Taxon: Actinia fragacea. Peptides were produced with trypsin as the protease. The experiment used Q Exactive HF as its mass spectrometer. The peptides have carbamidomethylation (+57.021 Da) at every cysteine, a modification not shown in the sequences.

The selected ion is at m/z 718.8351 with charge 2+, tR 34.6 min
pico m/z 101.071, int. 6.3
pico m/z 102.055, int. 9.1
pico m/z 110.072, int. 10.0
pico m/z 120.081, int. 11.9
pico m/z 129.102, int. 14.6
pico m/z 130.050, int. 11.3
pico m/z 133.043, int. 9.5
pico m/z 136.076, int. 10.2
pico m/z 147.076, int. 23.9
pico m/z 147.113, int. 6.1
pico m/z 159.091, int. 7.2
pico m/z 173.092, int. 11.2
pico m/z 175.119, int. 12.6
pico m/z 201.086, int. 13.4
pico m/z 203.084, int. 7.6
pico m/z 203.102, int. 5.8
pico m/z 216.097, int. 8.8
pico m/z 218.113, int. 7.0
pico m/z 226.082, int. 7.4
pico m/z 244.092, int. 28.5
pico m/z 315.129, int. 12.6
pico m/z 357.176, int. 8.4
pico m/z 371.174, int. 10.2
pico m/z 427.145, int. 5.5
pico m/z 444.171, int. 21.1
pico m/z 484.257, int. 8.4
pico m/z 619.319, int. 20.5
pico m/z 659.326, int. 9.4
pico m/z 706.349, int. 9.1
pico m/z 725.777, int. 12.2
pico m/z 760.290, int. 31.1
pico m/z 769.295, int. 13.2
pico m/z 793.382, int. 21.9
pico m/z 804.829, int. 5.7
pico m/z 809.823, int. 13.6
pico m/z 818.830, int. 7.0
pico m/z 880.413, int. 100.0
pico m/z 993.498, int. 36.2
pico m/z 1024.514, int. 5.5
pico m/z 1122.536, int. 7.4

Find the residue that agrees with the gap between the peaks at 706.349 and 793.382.
For a gap of 87.033, the match is serine (S), with residue mass 87.032.

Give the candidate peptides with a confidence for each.
AENEISSSPFAER
Assignment confidence: near certain, 99%

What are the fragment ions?
immonium E at 102.055 | immonium F at 120.081 | a2 at 173.092 | y1 at 175.119 | b2 at 201.086 | int(EN-CO) at 216.097 | int(EN-H2O) at 226.082 | int(EN) at 244.092 | b3 at 315.129 | int(NEI) at 357.176 | b4-NH3 at 427.145 | b4 at 444.171 | y5 at 619.319 | y6 at 706.349 | y7 at 793.382 | y8 at 880.413 | y9 at 993.498 | y10 at 1122.536